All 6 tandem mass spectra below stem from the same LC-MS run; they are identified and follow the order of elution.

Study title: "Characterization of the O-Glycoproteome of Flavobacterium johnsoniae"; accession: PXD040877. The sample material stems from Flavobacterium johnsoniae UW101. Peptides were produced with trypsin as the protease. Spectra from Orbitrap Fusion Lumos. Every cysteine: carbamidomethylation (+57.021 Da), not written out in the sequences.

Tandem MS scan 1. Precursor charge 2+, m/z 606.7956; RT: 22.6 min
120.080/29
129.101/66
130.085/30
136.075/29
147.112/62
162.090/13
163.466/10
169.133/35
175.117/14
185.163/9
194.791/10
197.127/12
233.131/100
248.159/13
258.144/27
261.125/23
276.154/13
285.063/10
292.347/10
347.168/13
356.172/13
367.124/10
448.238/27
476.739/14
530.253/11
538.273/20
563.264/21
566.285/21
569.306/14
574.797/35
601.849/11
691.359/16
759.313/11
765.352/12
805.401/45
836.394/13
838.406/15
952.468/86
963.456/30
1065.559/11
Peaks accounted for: 147.11: y1 +K, 276.15: y2 +E, 448.24: y4 +TA, 563.26: y5 +D, 691.36: y6 +K, 805.40: y7 +N, 952.47: y8 +F, 476.74: y8^2, 1065.56: y9 +I, 261.13: b2 +M[Oxidation]I, 765.35: b6, 129.10: y1-H2O, 130.09: y1-NH3, 258.14: y2-H2O, 197.13: b2-CH4SO, 233.13: a2, 574.80: parent-CH4SO^2, 120.08: imm(F)
Best candidate: M[Oxidation]IFNKDTAEK
Confidence: confident
Intensity explained: 65%
Bonds covered: 8 of 9
Source protein: Orotate phosphoribosyltransferase (pyrE, A5FGN8)
Taxon: Flavobacterium johnsoniae

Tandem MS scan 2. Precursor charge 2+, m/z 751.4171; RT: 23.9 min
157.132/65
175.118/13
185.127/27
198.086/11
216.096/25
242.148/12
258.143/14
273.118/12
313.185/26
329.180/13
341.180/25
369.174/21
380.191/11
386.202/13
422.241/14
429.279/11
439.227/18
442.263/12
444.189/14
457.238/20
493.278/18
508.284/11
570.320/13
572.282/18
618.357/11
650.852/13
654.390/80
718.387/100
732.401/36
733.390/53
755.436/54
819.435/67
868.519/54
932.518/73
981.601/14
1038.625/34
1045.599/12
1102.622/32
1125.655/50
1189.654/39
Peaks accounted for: 422.24: y3 +M[Oxidation]KK, 493.28: y4 +A, 718.39: y6 +PQ, 819.44: y7 +T, 932.52: y8 +I, 1045.60: y9 +I, 1102.62: y10 +G, 1189.65: y11 +S, 185.13: b2 +AI, 313.19: b3 +Q, 457.24: b5 +SG, 570.32: b6 +I, 429.28: y4-CH4SO, 654.39: y6-CH4SO, 755.44: y7-CH4SO, 868.52: y8-CH4SO, 981.60: y9-CH4SO, 1038.63: y10-CH4SO, 1125.66: y11-CH4SO, 650.85: y12-NH3^2, 439.23: b5-H2O, 157.13: a2, 198.09: internal QS-H2O, 216.10: internal QS, 242.15: internal IQ, 258.14: internal SGI, 273.12: internal QSG, 329.18: internal IQS, 386.20: internal IQSG, 444.19: internal PQAM[Oxidation], 572.28: internal PQAM[Oxidation]K
Best candidate: AIQSGIITPQAM[Oxidation]KK
Confidence: confident
Intensity explained: 83%
Bonds covered: 9 of 13
Source protein: 1,4-dihydroxy-2-naphthoate octaprenyltransferase (menA, A5FG71)
Taxon: Flavobacterium johnsoniae

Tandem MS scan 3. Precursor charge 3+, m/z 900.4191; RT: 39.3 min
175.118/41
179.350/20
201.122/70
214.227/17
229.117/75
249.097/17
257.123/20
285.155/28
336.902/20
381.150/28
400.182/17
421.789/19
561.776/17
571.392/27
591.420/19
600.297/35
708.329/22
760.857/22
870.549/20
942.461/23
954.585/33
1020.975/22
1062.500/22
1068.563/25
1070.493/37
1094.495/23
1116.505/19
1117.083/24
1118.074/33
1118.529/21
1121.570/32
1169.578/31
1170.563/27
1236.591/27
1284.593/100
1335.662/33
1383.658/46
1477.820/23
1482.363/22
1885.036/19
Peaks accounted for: 175.12: y1 +R, 600.30: y4 +FFM, 1070.49: y8, 1169.58: y9 +V, 1284.59: y10 +D, 1383.66: y11 +V, 760.86: y12^2 +H, 229.12: b2 +VE, 400.18: b4 +GN, 708.33: b12^2, 201.12: a2, 285.16: internal GNI, 381.15: internal DQH
Best candidate: VEGNIM[Oxidation]YIDQHVDVEQNVFFMR
Confidence: probable
Intensity explained: 47%
Bonds covered: 9 of 21
Source protein: Formyltetrahydrofolate deformylase (purU, A5FHG8)
Taxon: Flavobacterium johnsoniae

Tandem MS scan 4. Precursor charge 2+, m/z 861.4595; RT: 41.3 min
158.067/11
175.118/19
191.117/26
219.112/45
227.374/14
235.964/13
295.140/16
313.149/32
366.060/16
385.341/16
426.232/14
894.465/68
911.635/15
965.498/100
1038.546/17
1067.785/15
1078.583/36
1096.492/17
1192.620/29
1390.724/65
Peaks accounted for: 175.12: y1 +R, 894.47: y8, 965.50: y9 +A, 1078.58: y10 +L, 1192.62: y11 +N, 1390.72: y13 +PT, 219.11: b2 +FA, 191.12: a2, 295.14: internal PTN-H2O, 313.15: internal PTN, 426.23: internal LPTN
Best candidate: FALPTNLAGSEIYGIR
Confidence: probable
Intensity explained: 77%
Bonds covered: 7 of 15
Source protein: SprC (sprC, A1E5U3)
Taxon: Flavobacterium johnsoniae

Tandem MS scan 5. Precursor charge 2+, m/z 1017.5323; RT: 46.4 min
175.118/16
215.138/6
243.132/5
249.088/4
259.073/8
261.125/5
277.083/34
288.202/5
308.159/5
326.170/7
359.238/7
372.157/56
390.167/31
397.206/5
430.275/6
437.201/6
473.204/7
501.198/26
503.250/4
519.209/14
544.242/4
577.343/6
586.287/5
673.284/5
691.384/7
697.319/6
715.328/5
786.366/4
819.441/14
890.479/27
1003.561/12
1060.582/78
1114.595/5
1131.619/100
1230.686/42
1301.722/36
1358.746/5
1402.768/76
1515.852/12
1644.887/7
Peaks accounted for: 175.12: y1 +R, 288.20: y2 +L, 359.24: y3 +A, 430.28: y4 +A, 577.34: y5 +F, 691.38: y6 +N, 819.44: y7 +Q, 890.48: y8 +A, 1003.56: y9 +L, 1060.58: y10 +G, 1131.62: y11 +A, 1230.69: y12 +V, 1301.72: y13 +A, 1402.77: y14 +T, 1515.85: y15 +I, 1644.89: y16 +E, 243.13: b2 +EL, 390.17: b3 +M[Oxidation], 519.21: b4 +E, 1114.60: y11-NH3, 326.17: b3-CH4SO, 372.16: b3-H2O, 501.20: b4-H2O, 715.33: b6-H2O, 786.37: b7-H2O, 215.14: a2, 249.09: internal M[Oxidation]E-CO, 259.07: internal M[Oxidation]E-H2O, 261.13: internal LM[Oxidation], 277.08: internal M[Oxidation]E, 503.25: internal LM[Oxidation]EI
Best candidate: ELM[Oxidation]EITAVAGLAQNFAALR
Confidence: confident
Intensity explained: 93%
Bonds covered: 17 of 18
Source protein: 3-hydroxy-3-methylglutaryl coenzyme A reductase (Fjoh_1418, A5FK21)
Taxon: Flavobacterium johnsoniae

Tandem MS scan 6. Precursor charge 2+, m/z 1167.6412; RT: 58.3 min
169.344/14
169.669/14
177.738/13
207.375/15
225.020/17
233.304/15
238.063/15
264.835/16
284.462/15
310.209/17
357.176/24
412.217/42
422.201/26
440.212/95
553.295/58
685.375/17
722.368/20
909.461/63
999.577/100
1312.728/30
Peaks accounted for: 999.58: y9, 1312.73: y12 +AEI, 440.21: b4, 553.30: b5 +I, 909.46: b8 +LNE, 422.20: b4-H2O, 412.22: a4, 357.18: internal LNE
Best candidate: [Gln->pyro-Glu]-QNTIILNELAEIPQALQTTLK
Confidence: probable
Intensity explained: 70%
Bonds covered: 5 of 20
Source protein: Conserved hypothetical membrane protein (Fjoh_2450, A5FH48)
Taxon: Flavobacterium johnsoniae